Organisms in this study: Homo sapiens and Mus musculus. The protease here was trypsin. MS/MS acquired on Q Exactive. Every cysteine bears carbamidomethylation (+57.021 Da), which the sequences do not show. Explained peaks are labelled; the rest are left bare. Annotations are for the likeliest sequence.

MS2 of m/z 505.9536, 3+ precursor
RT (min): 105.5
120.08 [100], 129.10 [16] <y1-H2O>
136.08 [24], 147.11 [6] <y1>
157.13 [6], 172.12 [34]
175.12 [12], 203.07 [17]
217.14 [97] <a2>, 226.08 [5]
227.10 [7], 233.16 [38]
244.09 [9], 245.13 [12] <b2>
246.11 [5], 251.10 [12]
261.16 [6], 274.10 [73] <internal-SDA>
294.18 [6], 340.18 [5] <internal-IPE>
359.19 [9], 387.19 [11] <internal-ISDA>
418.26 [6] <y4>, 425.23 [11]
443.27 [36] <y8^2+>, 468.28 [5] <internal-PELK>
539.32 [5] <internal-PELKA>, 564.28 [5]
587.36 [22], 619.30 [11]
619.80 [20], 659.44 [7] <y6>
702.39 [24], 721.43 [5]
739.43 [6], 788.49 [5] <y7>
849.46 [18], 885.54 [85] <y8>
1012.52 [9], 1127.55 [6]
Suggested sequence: MISDAIPELKASIK
Confidence in the match: 90%
Modified residues: none
Formula: C67H118N16O21S
Precursor error: +0.8 ppm
Intensity explained: 46%
Cleavages seen: 6 of 13
Observed mass: 1514.839 Da
Residues the ladder does not order: M1-I2, S3-I6, L9-K10, A11-I13
Probable second peptide in the scan: FLQDYFDGNLKR (3+), giving y1 175.12, b2 261.16, y5 587.36, y6 702.39, y7 849.46, y8 1012.52, y9 1127.55